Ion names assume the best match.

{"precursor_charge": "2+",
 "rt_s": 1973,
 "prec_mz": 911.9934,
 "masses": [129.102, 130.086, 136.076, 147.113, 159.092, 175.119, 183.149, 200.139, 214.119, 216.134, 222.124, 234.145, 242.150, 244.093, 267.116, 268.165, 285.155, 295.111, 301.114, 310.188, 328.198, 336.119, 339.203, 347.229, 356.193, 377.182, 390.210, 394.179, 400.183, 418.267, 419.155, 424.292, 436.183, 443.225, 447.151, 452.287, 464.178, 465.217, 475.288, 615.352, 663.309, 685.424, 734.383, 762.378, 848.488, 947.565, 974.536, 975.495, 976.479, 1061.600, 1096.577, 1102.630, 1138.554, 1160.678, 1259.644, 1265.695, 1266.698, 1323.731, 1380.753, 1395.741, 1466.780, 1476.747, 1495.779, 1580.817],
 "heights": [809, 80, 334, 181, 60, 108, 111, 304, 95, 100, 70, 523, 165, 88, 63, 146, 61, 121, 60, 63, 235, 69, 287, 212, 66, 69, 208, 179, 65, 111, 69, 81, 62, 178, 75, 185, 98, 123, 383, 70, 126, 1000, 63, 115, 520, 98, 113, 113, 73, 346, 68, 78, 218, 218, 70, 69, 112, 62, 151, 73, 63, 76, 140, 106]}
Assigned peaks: y1 = 147.113, y2 = 234.145, y3 = 347.229, y4 = 418.267, y5 = 475.288, y7 = 685.424, y8 = 848.488, y9 = 947.565, y10 = 1061.600, y11 = 1160.678, y12 = 1323.731, y13 = 1380.753, y14 = 1495.779, b2 = 200.139, b3 = 328.198, b4 = 443.225, b6 = 663.309, b7 = 762.378, b9 = 975.495, b10 = 1138.554, b14 = 1476.747, y1-H2O = 129.102, y1-NH3 = 130.086, y2-H2O = 216.134, b3-H2O = 310.188, a7 = 734.383, internal VN = 214.119, internal IGA = 242.150, internal QD = 244.093, internal PIG = 268.165, internal QDG = 301.114, internal DGY = 336.119, internal PIGA = 339.203, internal YVN = 377.182, internal PIGAI = 452.287, internal QDGY = 464.178, immonium Y = 136.076
What it could be:
  AKQDGYVNVYPIGAISK [99%]
Mods: none; Formula: C83H131N21O25; Precursor mass error: +5.3 ppm; Share of listed intensity explained: 77%; Cleavages seen: 14 of 16; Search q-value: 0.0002; Protein's organism: Acetivibrio thermocellus; Neutral mass: 1821.972 Da; Order taken from the database: A1-K2, P11-I12

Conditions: The sample: organism: SEM1b microbial consortium (Ruminiclostridium thermocellum, Coprothermobacter proteolyticus, Methanothermobacter thermautotrophicus and others); material: cells from culture; medium: spruce cellulose medium; time: 23 h. Proteolytic enzyme: trypsin. The spectra come from Q Exactive, and fragmentation was by HCD.